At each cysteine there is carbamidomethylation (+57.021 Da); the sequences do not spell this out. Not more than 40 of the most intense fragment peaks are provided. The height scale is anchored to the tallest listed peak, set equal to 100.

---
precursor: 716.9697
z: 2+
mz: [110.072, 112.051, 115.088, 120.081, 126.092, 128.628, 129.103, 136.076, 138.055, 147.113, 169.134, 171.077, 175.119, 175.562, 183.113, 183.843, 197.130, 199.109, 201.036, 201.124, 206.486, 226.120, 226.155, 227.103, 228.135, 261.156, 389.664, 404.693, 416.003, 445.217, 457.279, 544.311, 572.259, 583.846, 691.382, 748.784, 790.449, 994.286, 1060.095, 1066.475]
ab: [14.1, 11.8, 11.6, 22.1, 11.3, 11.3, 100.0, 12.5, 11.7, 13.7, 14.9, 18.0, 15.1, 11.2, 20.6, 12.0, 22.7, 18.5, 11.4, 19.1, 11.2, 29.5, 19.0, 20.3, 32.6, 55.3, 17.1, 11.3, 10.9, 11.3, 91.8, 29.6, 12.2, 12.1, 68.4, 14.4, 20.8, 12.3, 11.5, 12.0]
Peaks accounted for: none
Rank 1: no confident match
Observed mass: 1431.925 Da

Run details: In terms of species, the sample is from Exaiptasia diaphana. Conditions of this sample: material: whole anemones; extract: TiO2 phosphopeptide enrichment after high pH fractionation. Digested with trypsin. Where isotope peaks gave a fragment's charge, it was converted to its singly charged m/z.